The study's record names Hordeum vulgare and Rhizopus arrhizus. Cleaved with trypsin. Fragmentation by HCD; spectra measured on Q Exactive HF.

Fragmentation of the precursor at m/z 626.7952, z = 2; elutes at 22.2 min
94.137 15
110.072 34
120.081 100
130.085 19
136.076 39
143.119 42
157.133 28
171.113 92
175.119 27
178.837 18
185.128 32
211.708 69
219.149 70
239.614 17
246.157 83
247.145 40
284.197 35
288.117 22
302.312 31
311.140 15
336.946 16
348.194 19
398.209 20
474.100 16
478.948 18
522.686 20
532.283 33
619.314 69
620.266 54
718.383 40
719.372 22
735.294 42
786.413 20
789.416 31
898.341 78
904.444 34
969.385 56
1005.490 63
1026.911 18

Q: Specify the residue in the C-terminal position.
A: R (arginine).

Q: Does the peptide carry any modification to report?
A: No, there is none to report.

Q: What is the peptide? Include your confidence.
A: VALAYDGSDDAR
Match probability: 99%

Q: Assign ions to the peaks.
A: 136.076 imm. Y, 143.119 a2, 171.113 b2, 175.119 y1, 246.157 y2, 284.197 b3, 348.194 int. LAY, 620.266 y6, 735.294 y7, 969.385 y9